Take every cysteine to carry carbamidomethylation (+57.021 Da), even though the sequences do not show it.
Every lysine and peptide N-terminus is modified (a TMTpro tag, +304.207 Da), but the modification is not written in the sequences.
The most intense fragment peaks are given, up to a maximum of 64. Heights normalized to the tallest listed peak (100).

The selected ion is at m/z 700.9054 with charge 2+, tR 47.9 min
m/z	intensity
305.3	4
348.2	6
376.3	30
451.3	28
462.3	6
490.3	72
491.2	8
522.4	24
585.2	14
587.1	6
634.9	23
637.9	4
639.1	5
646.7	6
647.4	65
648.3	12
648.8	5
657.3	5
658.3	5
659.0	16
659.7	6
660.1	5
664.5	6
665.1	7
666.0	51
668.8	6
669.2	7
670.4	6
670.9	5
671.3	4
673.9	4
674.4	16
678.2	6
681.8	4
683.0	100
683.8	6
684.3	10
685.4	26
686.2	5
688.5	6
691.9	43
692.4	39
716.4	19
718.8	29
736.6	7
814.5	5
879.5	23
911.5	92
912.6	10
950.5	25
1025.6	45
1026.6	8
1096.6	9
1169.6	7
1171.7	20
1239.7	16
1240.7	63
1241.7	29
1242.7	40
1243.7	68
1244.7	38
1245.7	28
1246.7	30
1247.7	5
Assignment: ANPEYAK
Estimated probability: 99%
Other candidates: none found
Modified residues: only the fixed ones | Molecular formula: C51[13C]14H103N11[15N]4O18 | Calculated monoisotopic mass: 1399.7957 Da | Mass error: +0.4 ppm | Matched intensity: 36% | Cleavages seen: 6 of 6 | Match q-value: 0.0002 | Measured neutral mass: 1399.796 Da | Stretches of unproven order: none
Peak annotations: 451.3 [y1 +K], 522.4 [y2 +A], 685.4 [y3 +Y], 814.5 [y4 +E], 911.5 [y5 +P], 1025.6 [y6 +N], 376.3 [b1 +A], 490.3 [b2 +N], 716.4 [b4 +PE], 879.5 [b5 +Y], 950.5 [b6 +A], 348.2 [a1], 462.3 [a2], 688.5 [a4], 691.9 [prec-H2O^2], 491.2 [b2 13C], 912.6 [y5 13C], 1026.6 [y6 13C]

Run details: organism=Streptomyces formicae. Conditions of this sample: material: whole-cell biomass; medium: SFM agar; time: 5 days growth. Peptides were produced with trypsin as the protease. MS2 spectra: CID, acquired on Orbitrap Eclipse. Expect fragment mass errors of up to 0.5 m/z.